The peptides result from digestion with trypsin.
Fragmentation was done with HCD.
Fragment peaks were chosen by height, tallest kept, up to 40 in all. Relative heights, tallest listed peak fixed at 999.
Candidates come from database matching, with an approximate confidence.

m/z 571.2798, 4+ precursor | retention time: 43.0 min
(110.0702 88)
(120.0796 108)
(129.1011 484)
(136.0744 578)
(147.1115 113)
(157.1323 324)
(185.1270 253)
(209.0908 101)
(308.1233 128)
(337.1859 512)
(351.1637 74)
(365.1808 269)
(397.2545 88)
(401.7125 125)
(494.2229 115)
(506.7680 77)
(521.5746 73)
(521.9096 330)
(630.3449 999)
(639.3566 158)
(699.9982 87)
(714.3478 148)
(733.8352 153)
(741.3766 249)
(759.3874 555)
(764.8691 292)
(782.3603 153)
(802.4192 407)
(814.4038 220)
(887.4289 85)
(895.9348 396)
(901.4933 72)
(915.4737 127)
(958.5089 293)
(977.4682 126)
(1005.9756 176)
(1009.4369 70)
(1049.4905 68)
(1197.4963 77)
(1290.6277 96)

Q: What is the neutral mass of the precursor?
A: The calculation (m/z − 1.00728) × 4 returns 2281.090 Da.

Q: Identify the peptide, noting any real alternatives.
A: {"IASGYYVTHNSMGVYNQHLK": 0.99}

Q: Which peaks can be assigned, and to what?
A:
110.0702	immonium H
129.1011	y1-H2O
136.0744	immonium Y
147.1115	y1
157.1323	a2
185.1270	b2
308.1233	internal SGY
397.2545	y3
401.7125	y6++
639.3566	y5
699.9982	y18+++
714.3478	y12++
764.8691	y13++
802.4192	y6
814.4038	y14++
887.4289	y15-NH3++
895.9348	y15++
901.4933	y7
958.5089	y8
977.4682	y16++
1005.9756	y17++
1049.4905	y18++
1290.6277	y11

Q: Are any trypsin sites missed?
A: No.

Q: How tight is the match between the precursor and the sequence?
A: That is an error of -2.1 ppm, since the calculated m/z is 571.2810.